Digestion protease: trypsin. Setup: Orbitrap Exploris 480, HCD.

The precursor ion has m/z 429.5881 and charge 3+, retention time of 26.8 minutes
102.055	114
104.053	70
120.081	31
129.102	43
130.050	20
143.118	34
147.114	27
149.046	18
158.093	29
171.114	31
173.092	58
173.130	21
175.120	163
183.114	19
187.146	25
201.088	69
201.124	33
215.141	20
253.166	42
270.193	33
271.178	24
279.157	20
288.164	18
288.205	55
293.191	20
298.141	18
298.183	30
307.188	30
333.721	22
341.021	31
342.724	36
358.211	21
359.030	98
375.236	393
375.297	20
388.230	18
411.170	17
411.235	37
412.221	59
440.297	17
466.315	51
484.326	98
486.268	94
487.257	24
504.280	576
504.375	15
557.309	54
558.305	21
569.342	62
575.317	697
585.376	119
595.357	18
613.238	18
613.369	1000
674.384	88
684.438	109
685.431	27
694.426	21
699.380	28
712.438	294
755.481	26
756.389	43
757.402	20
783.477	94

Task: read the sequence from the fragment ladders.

Neutral mass 1285.742 Da (precursor m/z 429.5881, 3+).

y series | from C-terminus | start H2O + H+ (19.018):
y1 175.120: +156.102 = R
y2 288.205: +113.085 = L/I
y3 375.236: +87.031 = S
y4 504.280: +129.044 = E
y5 575.317: +71.037 = A
y6 674.384: +99.067 = V
How far from the last y ion to MH+? 612.37 = a stretch that the mass alone does not identify

b ions read from the N-terminal end; the starting point is a proton (1.007):
b2 270.193: +269.186 = possibly L/I + R (order not shown)
b4 484.326: +214.133 = possibly L/I + T (order not shown)
b5 613.369: +129.043 = E
b6 712.438: +99.069 = V
b7 783.477: +71.039 = A

Partial sequence: [gap 269.186][gap 214.133]EVAESLR. Mass does not tell L from I, so L stands for either.

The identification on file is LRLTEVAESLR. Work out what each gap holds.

- LR: calculated 269.185, observed 269.186
- LT: calculated 214.132, observed 214.133
Its calculated mass is 1285.735 Da, and the precursor gives 1285.742.

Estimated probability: 0.99
Annotated peaks: 175.120 = y1, 288.205 = y2, 375.236 = y3, 504.280 = y4, 575.317 = y5, 288.164 = y5^2+, 674.384 = y6, 270.193 = b2, 484.326 = b4, 613.369 = b5, 307.188 = b5^2+, 712.438 = b6, 783.477 = b7, 158.093 = y1-NH3, 271.178 = y2-NH3, 358.211 = y3-NH3, 486.268 = y4-H2O, 487.257 = y4-NH3, 557.309 = y5-H2O, 279.157 = y5-H2O^2+, 253.166 = b2-NH3, 466.315 = b4-H2O, 595.357 = b5-H2O, 298.183 = b5-H2O^2+, 694.426 = b6-H2O, 585.376 = a5, 684.438 = a6, 755.481 = a7, 143.118 = internal-VA-CO, 171.114 = internal-VA, 173.092 = internal-AE-CO, 173.130 = internal-SL-CO, 183.114 = internal-SL-H2O, 187.146 = internal-LT-CO, 201.088 = internal-AE, 201.124 = internal-SL, 215.141 = internal-LT, 102.055 = Imm-E